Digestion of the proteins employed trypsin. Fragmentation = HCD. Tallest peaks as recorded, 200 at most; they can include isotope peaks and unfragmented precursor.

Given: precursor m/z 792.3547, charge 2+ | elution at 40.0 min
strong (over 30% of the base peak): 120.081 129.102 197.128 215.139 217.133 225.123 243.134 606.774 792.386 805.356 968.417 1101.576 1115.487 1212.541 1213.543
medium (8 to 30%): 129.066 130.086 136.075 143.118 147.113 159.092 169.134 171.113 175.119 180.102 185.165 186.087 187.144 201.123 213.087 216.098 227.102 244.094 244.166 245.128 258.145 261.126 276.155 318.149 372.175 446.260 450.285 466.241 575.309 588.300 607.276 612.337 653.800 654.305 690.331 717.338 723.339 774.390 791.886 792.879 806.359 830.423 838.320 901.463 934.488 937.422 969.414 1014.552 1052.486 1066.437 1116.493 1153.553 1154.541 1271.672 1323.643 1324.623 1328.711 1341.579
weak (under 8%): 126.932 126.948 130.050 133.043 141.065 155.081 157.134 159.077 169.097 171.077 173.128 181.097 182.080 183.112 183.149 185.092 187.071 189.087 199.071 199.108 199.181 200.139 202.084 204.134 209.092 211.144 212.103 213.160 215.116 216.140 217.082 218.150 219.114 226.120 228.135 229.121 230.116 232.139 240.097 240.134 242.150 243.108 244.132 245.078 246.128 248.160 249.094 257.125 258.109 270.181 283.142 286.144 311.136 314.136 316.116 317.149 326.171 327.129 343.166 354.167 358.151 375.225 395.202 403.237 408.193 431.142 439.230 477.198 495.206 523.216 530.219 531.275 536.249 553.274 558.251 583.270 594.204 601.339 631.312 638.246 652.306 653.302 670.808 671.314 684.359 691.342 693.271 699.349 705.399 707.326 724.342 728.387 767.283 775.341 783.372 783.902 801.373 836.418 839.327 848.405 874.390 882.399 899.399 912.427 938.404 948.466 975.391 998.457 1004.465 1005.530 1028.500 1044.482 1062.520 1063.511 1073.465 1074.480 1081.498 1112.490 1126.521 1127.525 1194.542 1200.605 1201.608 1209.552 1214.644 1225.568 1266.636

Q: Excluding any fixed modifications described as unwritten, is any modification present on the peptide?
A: None.

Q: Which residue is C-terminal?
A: Lysine [K].

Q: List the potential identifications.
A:
1. ELEPFYDDEAVEK - 0.90

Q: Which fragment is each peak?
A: 120.08: imm F; 129.10: y1-H2O; 130.09: y1-NH3; 136.08: imm Y; 143.12: AV-CO internal; 147.11: y1; 171.11: AV internal; 199.11: EP-CO internal; 209.09: EP-H2O internal; 215.14: a2; 216.14: a2 iso1; 217.08: DE-CO internal; 217.13: PF-CO internal; 225.12: b2-H2O; 227.10: EP internal; 243.13: b2; 245.08: DE internal; 245.13: PF internal; 258.15: y2-H2O; 276.16: y2; 283.14: FY-CO internal; 311.14: FY internal; 316.12: DEA internal; 354.17: b3-H2O; 372.18: b3; 375.23: y3; 408.19: PFY internal; 431.14: DDEA internal; 446.26: y4; 523.22: PFYD internal; 558.25: y9^2+; 606.77: y10^2+; 607.28: y10^2+ iso1; 638.25: PFYDD internal; 690.33: y6; 767.28: PFYDDE internal; 805.36: y7; 806.36: y7 iso1; 968.42: y8; 969.41: y8 iso1; 1115.49: y9; 1116.49: y9 iso1; 1212.54: y10; 1213.54: y10 iso1; 1341.58: y11

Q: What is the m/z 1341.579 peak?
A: For m/z 1341.579, the assignment is y11: the last 11 residues (EPFYDDEAVEK), charge 1+.